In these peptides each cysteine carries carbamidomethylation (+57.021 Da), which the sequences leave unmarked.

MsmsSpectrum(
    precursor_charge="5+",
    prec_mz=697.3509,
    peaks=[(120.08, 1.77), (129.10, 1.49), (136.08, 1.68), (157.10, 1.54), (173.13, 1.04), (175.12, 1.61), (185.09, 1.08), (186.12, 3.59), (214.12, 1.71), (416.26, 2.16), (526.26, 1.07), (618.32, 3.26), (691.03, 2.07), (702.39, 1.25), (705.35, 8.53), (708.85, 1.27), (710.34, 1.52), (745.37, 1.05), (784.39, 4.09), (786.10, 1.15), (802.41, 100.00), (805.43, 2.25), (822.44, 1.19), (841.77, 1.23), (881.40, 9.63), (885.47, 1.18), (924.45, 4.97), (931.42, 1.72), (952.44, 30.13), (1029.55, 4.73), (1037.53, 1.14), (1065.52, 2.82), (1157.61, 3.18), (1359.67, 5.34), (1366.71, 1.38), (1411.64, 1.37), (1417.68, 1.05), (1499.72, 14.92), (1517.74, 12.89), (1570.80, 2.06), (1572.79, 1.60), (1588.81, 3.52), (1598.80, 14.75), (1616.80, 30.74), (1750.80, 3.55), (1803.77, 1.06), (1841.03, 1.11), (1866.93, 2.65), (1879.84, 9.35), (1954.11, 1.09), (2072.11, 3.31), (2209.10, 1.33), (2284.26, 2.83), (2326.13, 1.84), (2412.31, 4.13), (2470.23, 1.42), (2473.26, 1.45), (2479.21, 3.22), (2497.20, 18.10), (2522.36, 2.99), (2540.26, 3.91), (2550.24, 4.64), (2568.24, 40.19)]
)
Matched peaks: 120.08 F immonium; 136.08 Y immonium; 157.10 int(PS-CO); 175.12 y1+; 185.09 int(PS); 186.12 int(KG); 416.26 y3+; 526.26 b4+; 618.32 y5+; 705.35 y6+; 708.85 b13++; 710.34 int(PFWAHA); 784.39 y7-H2O+; 802.41 y7+; 1029.55 b9+; 1157.61 b10+; 1359.67 b12+; 1499.72 b14-H2O+; 1517.74 b14+; 1588.81 a15+; 1598.80 b15-H2O+; 1616.80 b15+; 1866.93 y17+; 2326.13 b21+; 2479.21 b23-H2O+; 2497.20 b23+; 2550.24 b24-H2O+; 2568.24 b24+
Proposed sequence: YSFKGPHLVQSDGTVPFWAHAGNAIPSSDQIR, probable, 90%
Mods: none
Intensity explained: 73%
Bond coverage: 15 of 31
Source protein: Protein ERGIC-53 (LMAN1, P49257)
Taxon: Homo sapiens
Order taken from the database: Y1-K4, G5-V9, S11-D12, P16-A21, G22-N23, S28-D29, Q30-I31

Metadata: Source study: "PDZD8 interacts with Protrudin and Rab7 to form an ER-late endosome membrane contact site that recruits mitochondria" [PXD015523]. The sample was prepared from Homo sapiens. Sample conditions: strain: HCT116; material: cells; treatment: DSP crosslinking; extract: immunoprecipitation, on-bead tryptic digest. Cleaved with trypsin. Tandem mass spectra were obtained on Q Exactive Plus. Note that fragments of known charge are reported as if singly charged.